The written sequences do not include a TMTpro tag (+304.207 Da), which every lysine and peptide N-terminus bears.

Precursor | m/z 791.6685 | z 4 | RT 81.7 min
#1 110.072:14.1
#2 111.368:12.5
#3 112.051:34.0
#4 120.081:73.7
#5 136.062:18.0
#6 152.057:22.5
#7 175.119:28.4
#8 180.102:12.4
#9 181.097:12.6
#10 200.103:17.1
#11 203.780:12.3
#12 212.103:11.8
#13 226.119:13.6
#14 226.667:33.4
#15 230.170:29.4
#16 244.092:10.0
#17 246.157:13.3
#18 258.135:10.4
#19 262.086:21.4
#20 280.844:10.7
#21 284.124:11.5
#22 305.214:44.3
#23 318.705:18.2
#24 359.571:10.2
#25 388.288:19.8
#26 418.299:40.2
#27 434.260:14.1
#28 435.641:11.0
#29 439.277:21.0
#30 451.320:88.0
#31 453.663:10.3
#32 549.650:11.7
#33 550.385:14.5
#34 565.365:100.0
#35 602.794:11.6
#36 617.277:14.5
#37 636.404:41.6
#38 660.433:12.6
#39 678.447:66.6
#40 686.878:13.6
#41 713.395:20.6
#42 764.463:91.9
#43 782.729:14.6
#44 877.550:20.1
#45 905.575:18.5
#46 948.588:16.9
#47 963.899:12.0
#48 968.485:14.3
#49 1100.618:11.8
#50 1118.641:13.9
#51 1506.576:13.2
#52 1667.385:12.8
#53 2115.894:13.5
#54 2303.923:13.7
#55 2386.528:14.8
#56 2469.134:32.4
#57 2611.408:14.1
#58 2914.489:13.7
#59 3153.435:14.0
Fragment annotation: 451.320: y1, 678.447: y3, 905.575: y5, 418.299: b1, 565.365: b2, 636.404: b3, 764.463: b4, 877.550: b5, 948.588: b6, 660.433: y3-H2O, 200.103: int AQ, 244.092: int AGD, 262.086: int M[Oxidation]N, 120.081: imm(F), 305.214: whole tag
Candidate: LFAQLAGDDM[Oxidation]EVSATELM[Oxidation]NILNK (0.90)
Formula: C125[13C]14H229N29[15N]4O45S2
Calculated mass: 3162.6438 Da
Backbone bonds with an ion: 9 of 22
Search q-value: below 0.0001
Protein's organism: Homo sapiens
Measured neutral mass: 3162.645 Da
Order not fixed by the main ion series: G7-M18, N19-I20, L21-N22

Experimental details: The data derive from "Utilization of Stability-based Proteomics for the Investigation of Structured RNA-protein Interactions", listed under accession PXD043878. Source organism: Homo sapiens. Sample details: strain: LNCaP; material: nuclear lysate. Protease for the digest: trypsin. Measured on Orbitrap Exploris 480 (HCD).